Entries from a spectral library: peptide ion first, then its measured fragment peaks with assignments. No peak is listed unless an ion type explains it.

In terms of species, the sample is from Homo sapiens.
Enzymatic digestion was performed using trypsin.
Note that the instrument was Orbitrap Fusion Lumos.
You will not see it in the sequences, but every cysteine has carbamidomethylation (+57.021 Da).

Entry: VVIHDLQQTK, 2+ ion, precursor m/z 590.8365
110.07	41	imm(H)
129.10	75	y1-H2O+
130.09	14	y1-NH3+
147.11	32	y1+
171.15	65	a2+
199.14	71	b2+
223.15	40	internal IH-CO
230.15	5	y2-H2O+
248.16	23	y2+
251.15	38	internal IH
253.09	12	internal HD
358.21	7	y3-H2O+
366.18	11	internal IHD
376.22	5	y3+
421.29	7	a4+
426.22	8	y7-H2O++
435.23	100	y7++
449.29	9	b4+
486.27	7	y4-H2O+
491.77	63	y8++
494.24	11	internal HDLQ
541.30	13	y9++
564.32	9	b5+
581.82	5	parent-H2O++
582.32	11	parent-NH3++
617.36	19	y5+
677.40	8	b6+
715.36	5	y6-NH3+
732.39	71	y6+
805.45	15	b7+
869.45	88	y7+
933.52	5	b8+
982.53	61	y8+
Confidence: 99%

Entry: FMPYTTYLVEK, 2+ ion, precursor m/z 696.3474
129.10	18	y1-H2O+
130.09	7	y1-NH3+
136.08	18	imm(Y)
147.11	15	y1+
251.12	100	a2+
258.14	10	y2-H2O+
276.16	11	y2+
279.12	12	b2+
348.16	7	internal YTT-H2O
362.17	14	internal PYT
366.17	5	internal YTT
375.23	14	y3+
463.22	5	internal PYTT
479.25	11	internal TTYL
488.31	14	y4+
548.29	24	y9-H2O++
557.29	41	y9++
626.28	15	internal PYTTY
651.37	16	y5+
739.37	25	internal PYTTYL
752.41	29	y6+
853.47	97	y7+
998.53	6	y8-H2O+
1016.53	53	y8+
1095.57	5	y9-H2O+
1113.58	94	y9+
Confidence: 99%

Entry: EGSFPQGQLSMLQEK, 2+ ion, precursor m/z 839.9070
147.11	11	y1+
169.06	17	b2-H2O+
187.07	8	b2+
226.12	35	internal PQ
256.09	30	b3-H2O+
258.14	9	y2-H2O+
274.10	31	b3+
276.15	9	y2+
283.14	13	internal PQG
387.19	10	y3-NH3+
404.22	17	y3+
411.20	14	internal PQGQ
517.30	14	y4+
524.28	14	internal PQGQL
629.83	53	y11++
648.33	12	y5+
735.37	30	y6+
848.46	34	y7+
976.52	9	y8+
1033.53	69	y9+
1144.56	12	y10-NH3+
1161.60	15	y10+
1241.63	11	y11-NH3+
1258.64	100	y11+
Confidence: 99%

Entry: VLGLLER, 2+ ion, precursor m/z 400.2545
86.10	43	imm(L/I)
102.05	2	imm(E)
112.09	2	imm(R-NH3)
143.12	12	internal LG-CO
158.09	7	y1-NH3+
171.11	5	internal LG
175.12	32	y1+
185.16	41	a2+
213.16	10	b2+
270.18	4	b3+
284.20	5	internal LGL
286.15	2	y2-H2O+
287.14	4	y2-NH3+
304.16	3	y2+
417.25	8	y3+
530.33	4	y4+
570.33	4	y5-NH3+
587.35	100	y5+
700.43	29	y6+
Confidence: 99%